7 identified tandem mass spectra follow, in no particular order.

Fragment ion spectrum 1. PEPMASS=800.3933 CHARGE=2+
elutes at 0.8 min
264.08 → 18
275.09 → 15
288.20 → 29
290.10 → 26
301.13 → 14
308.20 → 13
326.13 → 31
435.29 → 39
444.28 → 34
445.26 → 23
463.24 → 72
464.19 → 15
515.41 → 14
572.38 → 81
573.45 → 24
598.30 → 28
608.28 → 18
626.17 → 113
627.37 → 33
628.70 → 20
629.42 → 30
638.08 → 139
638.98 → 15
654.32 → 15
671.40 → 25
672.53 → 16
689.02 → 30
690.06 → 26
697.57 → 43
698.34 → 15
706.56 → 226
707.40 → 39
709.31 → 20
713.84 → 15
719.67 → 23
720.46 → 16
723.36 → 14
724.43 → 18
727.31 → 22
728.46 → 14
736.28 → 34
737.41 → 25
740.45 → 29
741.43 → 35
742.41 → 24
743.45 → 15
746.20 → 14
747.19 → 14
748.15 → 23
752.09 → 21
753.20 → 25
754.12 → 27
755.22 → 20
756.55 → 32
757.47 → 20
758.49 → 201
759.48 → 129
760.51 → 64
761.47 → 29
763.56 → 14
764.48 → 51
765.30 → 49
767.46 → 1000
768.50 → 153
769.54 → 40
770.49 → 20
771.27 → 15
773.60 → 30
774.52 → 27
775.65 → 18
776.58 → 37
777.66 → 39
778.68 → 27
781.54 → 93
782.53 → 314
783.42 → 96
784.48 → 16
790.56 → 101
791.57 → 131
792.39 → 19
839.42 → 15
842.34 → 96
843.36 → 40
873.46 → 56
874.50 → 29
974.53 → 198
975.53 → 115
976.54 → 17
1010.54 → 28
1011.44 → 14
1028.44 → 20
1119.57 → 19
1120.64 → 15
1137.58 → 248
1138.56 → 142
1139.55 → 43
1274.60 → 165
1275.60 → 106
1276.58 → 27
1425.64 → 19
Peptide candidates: {"STHHYTDSVGNILR": "99%"}
Modifications: none
Theoretical neutral mass: 1598.7801 Da
Order taken from the database: S1-T2, G10-I12
Marked peaks:
1137.58  y10
706.56  y12^2
758.49  y7
974.53  y9
1274.60  y11
1138.56  y10+i
638.08  y11^2
791.57  p-H2O^2
975.53  y9+i
626.17  b5
1275.60  y11+i
842.34  b7
572.38  y5
463.24  b4
873.46  y8
843.36  b7+i
435.29  a4
741.43  y7-NH3
627.37  b5+i
326.13  b3
874.50  y8+i
288.20  y2
740.45  y7-H2O
598.30  a5
1010.54  b9-H2O
671.40  y6
573.45  y5+i
727.31  b6
709.31  b6-H2O
1028.44  b9
1425.64  b13
464.19  b4+i
1011.44  b9-H2O+i

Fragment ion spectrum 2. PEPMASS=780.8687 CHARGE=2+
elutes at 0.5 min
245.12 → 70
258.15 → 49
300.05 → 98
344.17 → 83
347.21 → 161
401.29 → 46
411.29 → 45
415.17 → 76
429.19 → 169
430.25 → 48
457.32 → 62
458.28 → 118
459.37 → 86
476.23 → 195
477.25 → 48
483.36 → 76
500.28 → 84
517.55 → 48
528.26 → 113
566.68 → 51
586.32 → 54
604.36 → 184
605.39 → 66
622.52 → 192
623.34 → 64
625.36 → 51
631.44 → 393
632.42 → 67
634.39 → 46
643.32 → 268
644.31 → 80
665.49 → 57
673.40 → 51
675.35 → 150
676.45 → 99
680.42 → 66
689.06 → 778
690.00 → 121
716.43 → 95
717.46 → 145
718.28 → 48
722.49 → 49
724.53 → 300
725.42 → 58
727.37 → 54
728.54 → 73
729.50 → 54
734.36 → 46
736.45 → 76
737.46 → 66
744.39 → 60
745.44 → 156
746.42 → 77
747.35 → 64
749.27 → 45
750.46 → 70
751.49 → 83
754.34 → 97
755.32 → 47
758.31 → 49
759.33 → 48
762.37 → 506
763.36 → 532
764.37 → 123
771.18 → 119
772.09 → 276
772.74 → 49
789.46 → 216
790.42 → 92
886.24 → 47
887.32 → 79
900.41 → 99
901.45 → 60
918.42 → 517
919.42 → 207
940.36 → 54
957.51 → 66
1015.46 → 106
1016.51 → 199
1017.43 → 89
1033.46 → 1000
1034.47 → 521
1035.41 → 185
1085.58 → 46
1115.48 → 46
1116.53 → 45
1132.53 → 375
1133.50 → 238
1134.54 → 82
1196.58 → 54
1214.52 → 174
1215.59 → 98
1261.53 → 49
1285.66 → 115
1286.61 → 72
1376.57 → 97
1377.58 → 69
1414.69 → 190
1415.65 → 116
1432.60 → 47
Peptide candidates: {"LADEVDENAKEAEK": "99%"}
Modifications: none
Theoretical neutral mass: 1559.7315 Da
Order taken from the database: none
Marked peaks:
1033.46  y9
689.06  y12^2
1034.47  y9+i
918.42  y8
631.44  y11^2
1132.53  y10
724.53  y13^2
772.09  p-H2O^2
643.32  b6
1133.50  y10+i
789.46  y7
919.42  y8+i
1016.51  y9-NH3
476.23  y4
1414.69  b13
604.36  y5
1214.52  b11
429.19  b4
347.21  y3
675.35  y6
458.28  y4-H2O
1415.65  b13+i
1285.66  b12
528.26  b5
1015.46  y9-H2O
900.41  y8-H2O
1215.59  b11+i
300.05  b3
1376.57  y12
754.34  b7-H2O
790.42  y7+i
1017.43  y9-NH3+i
500.28  a5
644.31  b6+i
1286.61  b12+i
1377.58  y12+i
957.51  b9
605.39  y5+i
940.36  b9-NH3
1196.58  b11-H2O
586.32  y5-H2O
625.36  b6-H2O
258.15  y2-H2O
1261.53  y11
477.25  y4+i
430.25  b4+i
886.24  b8
755.32  b7-H2O+i
1115.48  y10-NH3
401.29  a4
1085.58  b10
411.29  b4-H2O

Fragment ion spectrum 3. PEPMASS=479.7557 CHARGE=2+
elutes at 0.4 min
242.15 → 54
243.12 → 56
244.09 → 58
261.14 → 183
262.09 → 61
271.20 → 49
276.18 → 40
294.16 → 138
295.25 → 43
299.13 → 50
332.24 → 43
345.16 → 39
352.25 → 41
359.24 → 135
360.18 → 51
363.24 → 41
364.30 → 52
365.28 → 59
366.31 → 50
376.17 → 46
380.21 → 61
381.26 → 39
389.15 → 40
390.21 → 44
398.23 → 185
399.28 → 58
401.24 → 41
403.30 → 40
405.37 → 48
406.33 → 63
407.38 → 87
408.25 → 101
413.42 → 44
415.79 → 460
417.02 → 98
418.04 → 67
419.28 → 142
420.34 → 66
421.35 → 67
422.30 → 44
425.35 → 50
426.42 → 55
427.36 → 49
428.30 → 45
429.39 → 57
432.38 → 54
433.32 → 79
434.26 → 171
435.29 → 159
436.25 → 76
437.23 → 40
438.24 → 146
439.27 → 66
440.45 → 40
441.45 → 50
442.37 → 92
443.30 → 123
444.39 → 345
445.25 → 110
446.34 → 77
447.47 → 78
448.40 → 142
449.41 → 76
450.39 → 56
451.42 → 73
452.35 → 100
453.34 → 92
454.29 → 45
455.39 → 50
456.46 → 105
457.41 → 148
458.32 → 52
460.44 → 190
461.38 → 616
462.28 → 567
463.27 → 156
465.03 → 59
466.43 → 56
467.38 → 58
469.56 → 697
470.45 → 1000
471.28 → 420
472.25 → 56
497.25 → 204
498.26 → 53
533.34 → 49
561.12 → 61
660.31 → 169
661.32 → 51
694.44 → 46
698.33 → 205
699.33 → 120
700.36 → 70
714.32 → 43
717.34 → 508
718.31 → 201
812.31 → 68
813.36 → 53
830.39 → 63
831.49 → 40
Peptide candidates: {"AGLGYVHNK": "99%"}
Modifications: none
Theoretical neutral mass: 957.5032 Da
Order taken from the database: none
Marked peaks:
470.45  p-H2O^2
717.34  y6
415.79  y7^2
444.39  y8^2
698.33  b7
497.25  y4
718.31  y6+i
398.23  y3
261.14  y2
434.26  a5
660.31  y5
359.24  y6^2
699.33  b7+i
812.31  b8
830.39  y7
380.21  y3-H2O
244.09  y2-NH3
399.28  y3+i
243.12  y2-H2O
242.15  b3
498.26  y4+i
661.32  y5+i
299.13  b4
831.49  y7+i

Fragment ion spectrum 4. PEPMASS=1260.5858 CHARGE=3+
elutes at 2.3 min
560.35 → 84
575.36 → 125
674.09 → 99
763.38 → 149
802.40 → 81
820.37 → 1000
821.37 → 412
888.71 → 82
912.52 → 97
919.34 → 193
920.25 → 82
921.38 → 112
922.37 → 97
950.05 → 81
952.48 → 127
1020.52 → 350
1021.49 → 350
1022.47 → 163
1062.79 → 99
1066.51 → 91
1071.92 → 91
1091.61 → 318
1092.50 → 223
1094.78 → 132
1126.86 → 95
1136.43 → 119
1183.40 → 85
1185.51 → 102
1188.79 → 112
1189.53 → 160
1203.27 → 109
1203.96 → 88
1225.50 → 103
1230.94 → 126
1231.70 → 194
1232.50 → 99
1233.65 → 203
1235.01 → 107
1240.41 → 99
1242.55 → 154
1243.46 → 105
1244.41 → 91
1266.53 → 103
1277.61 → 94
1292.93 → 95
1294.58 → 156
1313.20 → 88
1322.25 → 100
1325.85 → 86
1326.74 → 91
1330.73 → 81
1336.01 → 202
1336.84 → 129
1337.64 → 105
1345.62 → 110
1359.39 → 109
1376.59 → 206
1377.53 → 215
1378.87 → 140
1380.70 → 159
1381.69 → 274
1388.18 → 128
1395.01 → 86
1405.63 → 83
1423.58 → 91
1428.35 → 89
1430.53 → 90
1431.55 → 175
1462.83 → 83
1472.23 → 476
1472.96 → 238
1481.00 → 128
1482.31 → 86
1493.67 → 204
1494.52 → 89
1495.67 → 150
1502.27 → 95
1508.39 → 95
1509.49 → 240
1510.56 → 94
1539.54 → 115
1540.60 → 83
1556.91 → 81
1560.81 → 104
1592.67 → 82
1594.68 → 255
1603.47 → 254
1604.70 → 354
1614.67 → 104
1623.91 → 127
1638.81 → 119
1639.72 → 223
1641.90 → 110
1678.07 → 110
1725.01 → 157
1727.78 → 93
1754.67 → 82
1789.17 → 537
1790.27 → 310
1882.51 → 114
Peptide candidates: {"NTVLM(+15.99)PSYVNIGAYVDEGTM(+15.99)VDTWATVGSC(+57.02)AQIGK": "99%"}
Modifications: oxidation on M5, oxidation on M20 and carbamidomethylation on C30
Theoretical neutral mass: 3778.7529 Da
Order taken from the database: N1-M5, P6-V9, N10-I11, G12-A13, Y14-V15, D16-G18, T19-M20, D22-T23, S29-I33, G34-K35
Marked peaks:
820.37  y8
1789.17  b33^2
821.37  y8+i
1021.49  b9
1020.52  y10
1091.61  y11
1603.47  y30^2
1092.50  y11+i
1377.53  b13+i
1376.59  b13
1493.67  y14
919.34  y9
1022.47  b9+i
763.38  y7
1094.78  b20^2
575.36  b5
1638.81  b15
921.38  y17^2
1266.53  y24^2
1277.61  y12
1071.92  y20^2
1494.52  y14+i
920.25  y9+i
1592.67  y15
802.40  y8-H2O

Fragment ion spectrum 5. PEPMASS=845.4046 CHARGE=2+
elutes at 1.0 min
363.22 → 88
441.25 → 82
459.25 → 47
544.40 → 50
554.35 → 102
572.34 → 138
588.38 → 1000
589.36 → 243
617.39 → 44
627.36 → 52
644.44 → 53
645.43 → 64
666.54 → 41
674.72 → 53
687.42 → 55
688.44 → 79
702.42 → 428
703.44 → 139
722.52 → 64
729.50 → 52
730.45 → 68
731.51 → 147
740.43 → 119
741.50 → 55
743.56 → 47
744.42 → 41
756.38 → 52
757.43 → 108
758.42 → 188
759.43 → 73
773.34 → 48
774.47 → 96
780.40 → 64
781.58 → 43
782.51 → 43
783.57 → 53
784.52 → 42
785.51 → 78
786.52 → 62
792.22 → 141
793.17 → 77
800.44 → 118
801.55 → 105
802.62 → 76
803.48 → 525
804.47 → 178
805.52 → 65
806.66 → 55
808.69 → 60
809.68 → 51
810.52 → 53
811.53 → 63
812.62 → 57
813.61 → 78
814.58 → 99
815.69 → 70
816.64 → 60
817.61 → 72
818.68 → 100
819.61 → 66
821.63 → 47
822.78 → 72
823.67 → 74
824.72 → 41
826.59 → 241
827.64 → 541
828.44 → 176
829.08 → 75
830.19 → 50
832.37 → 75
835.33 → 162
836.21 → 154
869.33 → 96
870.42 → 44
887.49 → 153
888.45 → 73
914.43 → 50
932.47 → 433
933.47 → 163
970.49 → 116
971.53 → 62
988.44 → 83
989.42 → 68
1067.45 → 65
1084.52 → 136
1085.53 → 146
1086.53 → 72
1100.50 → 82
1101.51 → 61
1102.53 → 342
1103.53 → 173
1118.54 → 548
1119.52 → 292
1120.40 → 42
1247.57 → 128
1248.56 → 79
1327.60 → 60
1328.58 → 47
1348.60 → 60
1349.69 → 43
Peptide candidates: {"IDLTEWETNPQSTR": "99%"}
Modifications: none
Theoretical neutral mass: 1688.8006 Da
Order taken from the database: I1-D2, P10-Q11, S12-R14
Marked peaks:
588.38  y5
1118.54  y9
803.48  y7
932.47  y8
702.42  y6
1102.53  b9
1119.52  y9+i
589.36  y5+i
758.42  b6
804.47  y7+i
1103.53  b9+i
933.47  y8+i
887.49  b7
731.51  y12^2
1085.53  b9-NH3
703.44  y6+i
572.34  b5
1084.52  b9-H2O
1247.57  y10
740.43  b6-H2O
970.49  b8-H2O
554.35  b5-H2O
363.22  y3
988.44  b8
1100.50  y9-H2O
1248.56  y10+i
785.51  y7-H2O
759.43  b6+i
888.45  b7+i
1086.53  b9-NH3+i
730.45  a6
971.53  b8-H2O+i
1327.60  b11
1348.60  y11
741.50  b6-H2O+i
544.40  a5
914.43  y8-H2O
1328.58  b11+i
1349.69  y11+i

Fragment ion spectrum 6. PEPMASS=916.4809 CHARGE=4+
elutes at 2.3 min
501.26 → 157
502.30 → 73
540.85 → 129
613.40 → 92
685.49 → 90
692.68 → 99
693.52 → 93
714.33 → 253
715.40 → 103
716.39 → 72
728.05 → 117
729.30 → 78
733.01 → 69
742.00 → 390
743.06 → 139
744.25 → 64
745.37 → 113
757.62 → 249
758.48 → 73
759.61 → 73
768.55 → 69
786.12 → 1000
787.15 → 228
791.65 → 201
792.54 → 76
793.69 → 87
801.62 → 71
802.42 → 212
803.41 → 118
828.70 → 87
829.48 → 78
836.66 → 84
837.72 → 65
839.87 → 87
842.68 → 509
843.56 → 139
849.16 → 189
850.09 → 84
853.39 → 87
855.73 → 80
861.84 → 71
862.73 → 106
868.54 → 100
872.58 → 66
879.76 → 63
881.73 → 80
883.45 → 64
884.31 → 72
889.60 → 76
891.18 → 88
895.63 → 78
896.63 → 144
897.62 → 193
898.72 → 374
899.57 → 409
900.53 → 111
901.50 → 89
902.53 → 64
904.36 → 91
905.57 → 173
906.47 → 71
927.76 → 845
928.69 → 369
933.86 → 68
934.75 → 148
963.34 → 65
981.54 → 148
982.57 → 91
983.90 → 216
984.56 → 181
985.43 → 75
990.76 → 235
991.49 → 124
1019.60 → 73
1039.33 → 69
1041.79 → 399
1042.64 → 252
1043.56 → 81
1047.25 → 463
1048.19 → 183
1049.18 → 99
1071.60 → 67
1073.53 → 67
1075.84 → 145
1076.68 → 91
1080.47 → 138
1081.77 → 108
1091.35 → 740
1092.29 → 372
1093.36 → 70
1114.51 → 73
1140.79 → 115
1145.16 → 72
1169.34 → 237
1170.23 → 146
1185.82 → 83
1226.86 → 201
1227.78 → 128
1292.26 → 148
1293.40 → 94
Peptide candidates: {"VRDDDIPGLVMDGVVDLGIIGENVLEEELLNRR": "90%"}
Modifications: none
Theoretical neutral mass: 3661.8985 Da
Order taken from the database: V1-I6, P7-G8, G18-I19, E22-R33
Marked peaks:
786.12  y13^2
927.76  y16^2
1091.35  y19^2
842.68  y14^2
1047.25  b20^2
1041.79  y18^2
742.00  b14^2
714.33  b6
1169.34  y21^2
990.76  b19^2
1226.86  y22^2
791.65  b15^2
849.16  b16^2
905.57  b17^2
981.54  b9
1292.26  y23^2
1075.84  b21^2
1080.47  b10
540.85  b10^2
1140.79  y20^2
715.40  b6+i
868.54  b8
982.57  b9+i

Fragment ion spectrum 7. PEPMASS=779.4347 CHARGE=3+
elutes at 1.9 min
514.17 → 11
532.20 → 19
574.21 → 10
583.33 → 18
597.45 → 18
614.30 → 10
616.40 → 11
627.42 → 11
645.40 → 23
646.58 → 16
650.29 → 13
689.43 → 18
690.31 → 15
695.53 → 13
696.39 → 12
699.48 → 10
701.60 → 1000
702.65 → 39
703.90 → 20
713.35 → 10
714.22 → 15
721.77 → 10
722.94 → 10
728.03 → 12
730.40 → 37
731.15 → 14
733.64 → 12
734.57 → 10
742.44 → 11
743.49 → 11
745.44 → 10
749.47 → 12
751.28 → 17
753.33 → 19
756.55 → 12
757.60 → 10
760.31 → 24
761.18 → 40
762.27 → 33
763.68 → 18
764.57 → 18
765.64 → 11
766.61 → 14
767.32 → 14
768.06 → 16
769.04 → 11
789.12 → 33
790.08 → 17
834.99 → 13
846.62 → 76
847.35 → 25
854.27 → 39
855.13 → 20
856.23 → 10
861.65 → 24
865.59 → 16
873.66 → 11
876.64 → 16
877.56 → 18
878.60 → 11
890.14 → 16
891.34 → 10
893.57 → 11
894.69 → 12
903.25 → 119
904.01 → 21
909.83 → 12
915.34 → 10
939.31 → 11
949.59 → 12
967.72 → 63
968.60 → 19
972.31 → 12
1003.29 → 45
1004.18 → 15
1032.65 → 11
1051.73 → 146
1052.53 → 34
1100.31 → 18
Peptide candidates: {"FSPAQLDAEALIDLLRPLTPR": "99%"}
Modifications: none
Theoretical neutral mass: 2335.2900 Da
Order taken from the database: F1-S2, L6-R21
Marked peaks:
701.60  y19^3
1051.73  y19^2
903.25  y16^2
967.72  y17^2
1003.29  y18^2

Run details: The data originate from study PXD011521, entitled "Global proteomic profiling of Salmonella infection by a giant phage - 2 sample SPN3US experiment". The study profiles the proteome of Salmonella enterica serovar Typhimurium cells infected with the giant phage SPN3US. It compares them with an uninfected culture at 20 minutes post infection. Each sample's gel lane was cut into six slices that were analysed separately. The peptides result from digestion with trypsin. The spectra were recorded on LTQ Orbitrap Velos. Expect fragment mass errors of up to 0.5 m/z.